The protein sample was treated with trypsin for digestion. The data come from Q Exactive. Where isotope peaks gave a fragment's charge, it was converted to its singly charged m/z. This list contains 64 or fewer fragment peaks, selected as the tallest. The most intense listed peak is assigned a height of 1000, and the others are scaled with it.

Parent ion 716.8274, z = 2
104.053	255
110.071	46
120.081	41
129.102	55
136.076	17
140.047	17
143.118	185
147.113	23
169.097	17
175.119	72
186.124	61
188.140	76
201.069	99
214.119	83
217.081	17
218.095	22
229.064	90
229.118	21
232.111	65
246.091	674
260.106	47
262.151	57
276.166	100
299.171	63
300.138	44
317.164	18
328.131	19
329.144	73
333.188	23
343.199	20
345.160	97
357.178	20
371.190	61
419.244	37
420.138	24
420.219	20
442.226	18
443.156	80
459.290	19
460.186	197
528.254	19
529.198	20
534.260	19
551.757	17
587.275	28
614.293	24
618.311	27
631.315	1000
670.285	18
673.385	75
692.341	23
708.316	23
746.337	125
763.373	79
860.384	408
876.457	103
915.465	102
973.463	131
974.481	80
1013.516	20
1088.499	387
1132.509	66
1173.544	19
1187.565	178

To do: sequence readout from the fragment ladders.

Neutral precursor mass: 1431.640 Da, from m/z 716.8274 at charge 2+.

y series, read from the C-terminus, starting from water plus a proton (19.018):
y1 175.119: +156.101 = R
y2 262.151: +87.032 = S
y3 333.188: +71.037 = A
y4 420.219: +87.031 = S
y5 534.260: +114.041 = N
y6 631.315: +97.055 = P
y7 746.337: +115.022 = D
y8 860.384: +114.047 = N
y9 973.463: +113.079 = L/I
y10 1088.499: +115.036 = D
y11 1187.565: +99.066 = V
Subtracting the last y ion from MH+: 245.08 = possibly M + N

With a proton (1.007) as the starting point, the b ladder from the N-terminus reads:
b2 246.091: +245.084 = possibly M + N
b3 345.160: +99.069 = V
b4 460.186: +115.026 = D

These singly charged ions give only part of the sequence: [gap 245.084]VDLNDPNSASR. I and L are not distinguished.

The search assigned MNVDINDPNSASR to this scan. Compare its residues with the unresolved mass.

245.084: MN, 245.083 by calculation
The whole peptide comes to 1431.641 Da, against 1431.640 measured.

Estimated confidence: 99%
Assignments: 104.053 (imm M); 175.119 (y1); 186.124 (internal NV-CO); 214.119 (internal NV); 218.095 (a2); 229.064 (b2-NH3); 229.118 (internal DI); 246.091 (b2); 262.151 (y2); 317.164 (a3); 328.131 (b3-NH3); 329.144 (internal NVD); 333.188 (y3); 345.160 (b3); 420.219 (y4); 442.226 (internal NVDI); 443.156 (b4-NH3); 460.186 (b4); 534.260 (y5); 614.293 (y6-NH3); 631.315 (y6); 670.285 (b6-NH3); 708.316 (parent-NH3(2+)); 746.337 (y7); 860.384 (y8); 973.463 (y9); 1088.499 (y10); 1187.565 (y11)